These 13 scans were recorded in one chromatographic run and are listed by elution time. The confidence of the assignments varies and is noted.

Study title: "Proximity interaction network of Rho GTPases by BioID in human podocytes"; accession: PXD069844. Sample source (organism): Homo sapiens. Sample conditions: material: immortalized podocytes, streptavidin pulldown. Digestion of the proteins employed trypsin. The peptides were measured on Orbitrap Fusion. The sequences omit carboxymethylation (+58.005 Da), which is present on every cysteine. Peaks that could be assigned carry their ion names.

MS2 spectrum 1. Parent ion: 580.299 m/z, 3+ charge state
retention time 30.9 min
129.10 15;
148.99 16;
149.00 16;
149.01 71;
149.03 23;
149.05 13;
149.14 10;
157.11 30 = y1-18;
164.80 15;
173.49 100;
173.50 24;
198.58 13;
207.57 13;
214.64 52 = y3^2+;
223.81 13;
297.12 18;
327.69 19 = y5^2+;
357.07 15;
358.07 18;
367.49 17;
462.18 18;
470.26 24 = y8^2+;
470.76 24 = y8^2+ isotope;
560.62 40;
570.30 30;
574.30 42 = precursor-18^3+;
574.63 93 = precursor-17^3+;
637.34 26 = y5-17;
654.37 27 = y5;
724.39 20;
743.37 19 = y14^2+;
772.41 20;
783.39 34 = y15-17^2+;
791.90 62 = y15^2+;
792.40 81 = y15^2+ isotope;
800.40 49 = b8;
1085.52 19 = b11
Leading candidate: RPAEATSSPTSPERPR (90%)
Measured neutral mass: 1737.875 Da | Order taken from the database: A3-S8, P9-S11, P12-E13, R14-R16

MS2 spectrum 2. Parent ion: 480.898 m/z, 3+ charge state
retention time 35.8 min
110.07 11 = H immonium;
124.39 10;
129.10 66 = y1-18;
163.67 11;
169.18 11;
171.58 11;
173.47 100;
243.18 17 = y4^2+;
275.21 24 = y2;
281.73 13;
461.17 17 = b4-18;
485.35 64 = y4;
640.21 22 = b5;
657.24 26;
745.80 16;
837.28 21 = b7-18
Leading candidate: [-17.0265]-QETHCQSTPLKK (90%)
Measured neutral mass: 1439.672 Da | Order taken from the database: Q1-C5, Q6-T8, P9-L10

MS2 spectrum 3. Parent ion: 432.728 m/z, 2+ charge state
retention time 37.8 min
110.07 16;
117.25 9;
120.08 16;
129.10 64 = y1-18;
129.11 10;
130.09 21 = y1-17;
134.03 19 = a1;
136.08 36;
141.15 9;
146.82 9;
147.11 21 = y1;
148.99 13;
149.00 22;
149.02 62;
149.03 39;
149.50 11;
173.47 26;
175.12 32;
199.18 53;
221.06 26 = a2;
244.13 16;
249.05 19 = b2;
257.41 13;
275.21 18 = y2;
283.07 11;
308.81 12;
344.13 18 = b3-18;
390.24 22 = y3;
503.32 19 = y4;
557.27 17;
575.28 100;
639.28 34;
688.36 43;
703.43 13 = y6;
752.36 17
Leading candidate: CSLIDKK (99%)
Measured neutral mass: 863.441 Da | Order taken from the database: none

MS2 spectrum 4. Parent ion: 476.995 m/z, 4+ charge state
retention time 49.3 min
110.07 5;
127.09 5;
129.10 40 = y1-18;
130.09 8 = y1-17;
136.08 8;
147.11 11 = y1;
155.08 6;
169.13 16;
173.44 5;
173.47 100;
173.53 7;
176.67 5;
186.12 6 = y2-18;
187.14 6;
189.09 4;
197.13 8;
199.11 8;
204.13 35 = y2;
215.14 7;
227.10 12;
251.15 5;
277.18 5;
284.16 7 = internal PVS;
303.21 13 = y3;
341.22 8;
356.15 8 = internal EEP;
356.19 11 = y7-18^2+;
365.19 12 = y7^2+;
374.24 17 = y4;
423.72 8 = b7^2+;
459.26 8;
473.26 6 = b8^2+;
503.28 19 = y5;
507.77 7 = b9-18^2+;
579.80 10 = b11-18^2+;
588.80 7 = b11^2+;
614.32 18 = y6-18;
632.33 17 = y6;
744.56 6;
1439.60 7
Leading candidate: KFSKEEPVSSGPEEAVGK (99%)
Measured neutral mass: 1903.951 Da | Order taken from the database: K1-P7, S9-G11

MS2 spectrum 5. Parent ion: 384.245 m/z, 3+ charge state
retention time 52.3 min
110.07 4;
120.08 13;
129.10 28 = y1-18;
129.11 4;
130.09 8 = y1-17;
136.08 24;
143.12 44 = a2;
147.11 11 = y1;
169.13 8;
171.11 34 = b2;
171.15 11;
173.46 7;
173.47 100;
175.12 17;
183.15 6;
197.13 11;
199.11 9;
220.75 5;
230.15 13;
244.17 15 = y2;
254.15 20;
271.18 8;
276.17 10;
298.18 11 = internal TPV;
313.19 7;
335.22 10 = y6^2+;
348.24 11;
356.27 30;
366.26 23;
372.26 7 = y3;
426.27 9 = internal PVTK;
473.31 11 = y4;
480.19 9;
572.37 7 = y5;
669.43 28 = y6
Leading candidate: AVLPTPVTKPK (99%)
Measured neutral mass: 1149.713 Da | Order taken from the database: A1-V2, L3-T5

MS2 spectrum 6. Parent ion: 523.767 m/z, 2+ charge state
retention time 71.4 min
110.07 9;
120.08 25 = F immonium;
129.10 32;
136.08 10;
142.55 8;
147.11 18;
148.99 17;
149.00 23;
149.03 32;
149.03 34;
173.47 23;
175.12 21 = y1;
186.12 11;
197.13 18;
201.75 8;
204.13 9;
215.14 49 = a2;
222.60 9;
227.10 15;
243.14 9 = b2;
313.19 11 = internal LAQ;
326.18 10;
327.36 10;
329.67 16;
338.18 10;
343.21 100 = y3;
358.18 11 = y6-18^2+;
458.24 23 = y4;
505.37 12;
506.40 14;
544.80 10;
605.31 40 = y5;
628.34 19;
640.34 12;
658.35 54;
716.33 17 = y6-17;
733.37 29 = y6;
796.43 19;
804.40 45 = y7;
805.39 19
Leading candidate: ELAQFDPAR (99%)
Measured neutral mass: 1045.519 Da | Order taken from the database: E1-L2, P7-A8

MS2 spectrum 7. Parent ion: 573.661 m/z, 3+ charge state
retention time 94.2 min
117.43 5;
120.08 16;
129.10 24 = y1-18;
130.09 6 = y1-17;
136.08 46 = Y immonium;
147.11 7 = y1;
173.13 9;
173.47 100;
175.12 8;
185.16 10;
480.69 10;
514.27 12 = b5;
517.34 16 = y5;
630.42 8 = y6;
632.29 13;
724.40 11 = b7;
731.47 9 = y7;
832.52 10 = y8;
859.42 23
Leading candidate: KNPSSPLYTTLGVITK (90%)
Measured neutral mass: 1717.961 Da | Order taken from the database: K1-S5, P6-L7, G12-T15

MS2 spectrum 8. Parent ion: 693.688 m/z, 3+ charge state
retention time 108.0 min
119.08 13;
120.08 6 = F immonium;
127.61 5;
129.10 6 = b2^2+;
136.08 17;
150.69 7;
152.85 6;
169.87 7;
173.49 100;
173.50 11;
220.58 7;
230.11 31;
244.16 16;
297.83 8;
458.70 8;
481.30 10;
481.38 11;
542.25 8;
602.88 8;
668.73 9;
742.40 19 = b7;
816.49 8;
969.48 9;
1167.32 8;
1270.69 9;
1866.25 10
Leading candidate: KKPTTEGFTHDWMVFVR (60%)
Measured neutral mass: 2078.042 Da

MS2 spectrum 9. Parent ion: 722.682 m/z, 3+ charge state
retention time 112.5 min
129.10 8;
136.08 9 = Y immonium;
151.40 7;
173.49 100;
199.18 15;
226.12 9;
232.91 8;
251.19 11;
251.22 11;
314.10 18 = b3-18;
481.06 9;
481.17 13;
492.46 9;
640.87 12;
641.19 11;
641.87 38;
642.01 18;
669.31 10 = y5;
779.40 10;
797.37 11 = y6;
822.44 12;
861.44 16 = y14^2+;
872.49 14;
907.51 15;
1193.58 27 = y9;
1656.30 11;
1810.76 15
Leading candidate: DSELASQNKPLWQCYLGR (60%)
Measured neutral mass: 2165.024 Da

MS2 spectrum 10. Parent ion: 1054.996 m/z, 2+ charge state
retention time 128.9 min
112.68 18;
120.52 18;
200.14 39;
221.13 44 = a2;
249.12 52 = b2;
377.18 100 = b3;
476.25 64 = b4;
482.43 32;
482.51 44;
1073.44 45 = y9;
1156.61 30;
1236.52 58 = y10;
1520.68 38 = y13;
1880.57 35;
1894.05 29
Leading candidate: TFQVLGNLYSEGDCTYLK (90%)
Measured neutral mass: 2107.977 Da | Order taken from the database: T1-F2, G6-L8, S10-K18

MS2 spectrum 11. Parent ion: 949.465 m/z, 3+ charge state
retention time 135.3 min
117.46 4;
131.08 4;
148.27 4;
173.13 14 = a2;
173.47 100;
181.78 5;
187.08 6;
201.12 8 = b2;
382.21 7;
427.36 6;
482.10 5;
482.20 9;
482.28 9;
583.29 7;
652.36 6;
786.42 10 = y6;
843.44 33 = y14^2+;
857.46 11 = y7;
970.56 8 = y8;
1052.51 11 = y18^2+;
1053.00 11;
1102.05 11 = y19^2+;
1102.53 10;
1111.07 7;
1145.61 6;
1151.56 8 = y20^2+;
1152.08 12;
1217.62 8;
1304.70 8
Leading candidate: SINTEVVACSVDSQFTHLAWINTPR (90%)
Measured neutral mass: 2845.373 Da | Order taken from the database: S1-I2, N3-E5, A8-V11, D12-H17, W20-R25

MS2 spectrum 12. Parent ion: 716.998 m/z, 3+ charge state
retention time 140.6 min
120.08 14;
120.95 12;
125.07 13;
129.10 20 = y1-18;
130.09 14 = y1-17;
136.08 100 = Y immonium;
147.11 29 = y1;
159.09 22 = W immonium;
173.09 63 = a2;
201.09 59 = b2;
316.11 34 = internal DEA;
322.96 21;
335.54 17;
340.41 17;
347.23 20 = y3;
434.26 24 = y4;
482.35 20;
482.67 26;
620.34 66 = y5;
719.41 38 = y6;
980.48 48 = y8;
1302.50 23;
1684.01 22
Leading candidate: AELDEAYDVYNM[+15.9949]VWSTVK (90%)
Measured neutral mass: 2147.972 Da | Order taken from the database: A1-E2, L3-Y10, N11-M12, T16-V17

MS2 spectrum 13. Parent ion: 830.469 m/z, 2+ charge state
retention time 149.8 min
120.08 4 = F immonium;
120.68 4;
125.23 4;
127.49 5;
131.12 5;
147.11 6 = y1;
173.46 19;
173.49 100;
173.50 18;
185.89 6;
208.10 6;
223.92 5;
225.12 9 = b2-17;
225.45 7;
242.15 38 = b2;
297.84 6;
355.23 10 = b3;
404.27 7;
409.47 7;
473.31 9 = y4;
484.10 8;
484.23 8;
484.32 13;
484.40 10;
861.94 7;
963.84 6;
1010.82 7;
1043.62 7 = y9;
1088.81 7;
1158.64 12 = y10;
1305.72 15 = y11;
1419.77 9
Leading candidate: IQLFDTQDLINVLK (90%)
Measured neutral mass: 1658.923 Da | Order taken from the database: I1-Q2, T6-I10, N11-L13